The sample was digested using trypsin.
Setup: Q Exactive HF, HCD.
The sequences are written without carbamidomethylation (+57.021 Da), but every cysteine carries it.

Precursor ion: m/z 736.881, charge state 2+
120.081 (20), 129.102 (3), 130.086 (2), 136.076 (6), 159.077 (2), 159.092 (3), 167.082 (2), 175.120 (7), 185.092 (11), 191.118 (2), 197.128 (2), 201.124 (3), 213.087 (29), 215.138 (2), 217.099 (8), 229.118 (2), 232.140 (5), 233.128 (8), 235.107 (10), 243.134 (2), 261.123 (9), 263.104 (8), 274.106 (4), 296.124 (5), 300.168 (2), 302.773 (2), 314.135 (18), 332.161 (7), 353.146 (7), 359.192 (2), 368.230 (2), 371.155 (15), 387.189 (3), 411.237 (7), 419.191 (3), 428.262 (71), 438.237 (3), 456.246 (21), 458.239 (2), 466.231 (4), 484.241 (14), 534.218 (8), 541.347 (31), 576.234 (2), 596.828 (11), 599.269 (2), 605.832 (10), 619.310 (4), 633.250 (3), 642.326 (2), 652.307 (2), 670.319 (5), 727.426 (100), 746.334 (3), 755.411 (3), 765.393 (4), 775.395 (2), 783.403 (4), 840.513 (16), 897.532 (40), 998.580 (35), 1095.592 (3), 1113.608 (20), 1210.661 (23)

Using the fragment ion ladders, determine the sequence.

Precursor m/z 736.881, charge 2+, neutral mass 1471.747 Da.

Start at 19.018 (water plus a proton) and follow the y series from the C-terminus:
y1 175.120: +156.102 = R
y2 232.140: +57.020 = G
y4 428.262: +196.122 = a gap (could be P + V, in either order)
y5 541.347: +113.085 = L/I
y6 727.426: +186.079 = W
y7 840.513: +113.087 = L/I
y8 897.532: +57.019 = G
y9 998.580: +101.048 = T
y10 1113.608: +115.028 = D
y11 1210.661: +97.053 = P
From the last y ion to the whole peptide (MH+): 262.09 = a gap (could be D + F, or M + M, in either order)

b-ion series, N-terminus onward, starting at 1.007 (a proton):
b2 263.104: +262.097 = a gap (could be D + F, or M + M, in either order)
b? 576.234: +313.130 = a stretch that the mass alone does not identify
b? 633.250: +57.016 = G
b? 746.334: +113.084 = L/I

What the steps support is [262.097]PDTGLWL[196.122]GR; they leave the rest open. I and L are not distinguished.

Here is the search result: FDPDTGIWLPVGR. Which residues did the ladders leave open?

FD accounts for the 262.097 gap (calc. 262.095).
PV accounts for the 196.122 gap (calc. 196.121).
The peptide's calculated mass is 1471.746 Da.

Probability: 0.99
Peak identities: 175.12 y1+ +R; 232.14 y2+ +G; 428.26 y4+ +PV; 541.35 y5+ +L; 727.43 y6+ +W; 840.51 y7+ +I; 897.53 y8+ +G; 998.58 y9+ +T; 1113.61 y10+ +D; 1210.66 y11+ +P; 605.83 y11++; 263.10 b2+ +FD; 576.23 b5+ +PDT; 633.25 b6+ +G; 746.33 b7+ +I; 411.24 y4-NH3+; 1095.59 y10-H2O+; 596.83 y11-H2O++; 235.11 a2+; 332.16 a3+; 159.08 internal TG; 185.09 internal DP-CO; 197.13 internal PV; 213.09 internal DP; 274.11 internal DTG; 296.12 internal PDT-H2O; 314.14 internal PDT; 371.16 internal PDTG; 387.19 internal DTGI; 458.24 internal TGIW; 484.24 internal PDTGI; 670.32 internal PDTGIW; 120.08 imm F; 159.09 imm W